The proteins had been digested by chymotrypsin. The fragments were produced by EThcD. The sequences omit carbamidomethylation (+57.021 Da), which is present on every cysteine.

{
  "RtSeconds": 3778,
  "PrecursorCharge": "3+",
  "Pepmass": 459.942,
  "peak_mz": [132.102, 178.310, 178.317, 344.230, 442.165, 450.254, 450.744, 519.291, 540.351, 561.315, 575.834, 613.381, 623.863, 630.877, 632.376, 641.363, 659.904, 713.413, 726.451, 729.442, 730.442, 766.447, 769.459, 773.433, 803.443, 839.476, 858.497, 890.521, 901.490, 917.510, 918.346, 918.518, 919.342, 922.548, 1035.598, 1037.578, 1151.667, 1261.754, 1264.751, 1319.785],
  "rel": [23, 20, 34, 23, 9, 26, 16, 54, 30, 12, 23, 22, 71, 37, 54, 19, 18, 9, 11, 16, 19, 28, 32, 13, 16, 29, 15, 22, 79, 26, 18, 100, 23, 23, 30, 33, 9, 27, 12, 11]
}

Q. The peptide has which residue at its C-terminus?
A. Leucine or isoleucine, L/I.

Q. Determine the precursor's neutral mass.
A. The neutral mass is 1376.804 Da, from (m/z − 1.00728) × 3.

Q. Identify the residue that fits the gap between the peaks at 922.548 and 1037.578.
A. The residue matching the gap of 115.030 is aspartate (D), residue mass 115.027.

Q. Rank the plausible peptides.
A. TKPVPEPRDLLL, confident

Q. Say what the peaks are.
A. y(1)+ at 132.10 | c(3)+ at 344.23 | c(9)++ at 519.29 | c(5)+ at 540.35 | c(10)++ at 575.83 | z(5)+ at 613.38 | b(11)++ at 623.86 | z(11)++ at 630.88 | c(11)++ at 632.38 | y(6)+ at 726.45 | c(7)+ at 766.45 | z(7)+ at 839.48 | c(8)+ at 922.55 | z(9)+ at 1035.60 | c(9)+ at 1037.58 | z(11)+H+ at 1261.75

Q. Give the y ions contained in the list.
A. y1 and y6.

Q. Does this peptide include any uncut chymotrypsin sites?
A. Yes, 2: after L10 and L11.

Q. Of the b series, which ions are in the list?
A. b11.

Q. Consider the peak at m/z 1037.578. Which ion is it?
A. What appears at m/z 1037.578 is c(9)+, namely the first 9 residues (TKPVPEPRD), charge 1+.